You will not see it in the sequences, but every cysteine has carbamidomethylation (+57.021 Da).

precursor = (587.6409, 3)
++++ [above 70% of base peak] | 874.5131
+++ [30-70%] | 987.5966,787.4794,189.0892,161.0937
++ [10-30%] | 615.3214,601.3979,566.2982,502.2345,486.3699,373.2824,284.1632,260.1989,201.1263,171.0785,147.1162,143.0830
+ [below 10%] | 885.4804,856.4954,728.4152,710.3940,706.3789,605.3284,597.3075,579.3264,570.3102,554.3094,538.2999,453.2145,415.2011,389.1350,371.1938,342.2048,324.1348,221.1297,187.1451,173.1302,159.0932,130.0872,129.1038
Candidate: THVDILNDFTLDVMK, probability 0.90
Chemical formula: C78H125N19O25S
Calculated monoisotopic mass: 1759.8815 Da
Bond coverage: 4 of 14
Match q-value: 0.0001
Species: Homo sapiens
Precursor neutral mass: 1759.901 Da
Residues whose order the peaks leave open: T1-D4, L6-F9, L11-K15
Matched peaks:
129.10	y_1-H2O
130.09	y_1-NH3
453.21	b_4
538.30	a_5
566.30	b_5
605.33	y_5
706.38	y_6

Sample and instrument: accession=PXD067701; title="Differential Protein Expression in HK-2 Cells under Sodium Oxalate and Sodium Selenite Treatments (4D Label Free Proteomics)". The sample was taken from Homo sapiens. Conditions of this sample: strain: HK-2; material: cells. Digestion enzyme: trypsin. The instrument in this experiment was Q Exactive; ions were fragmented by HCD.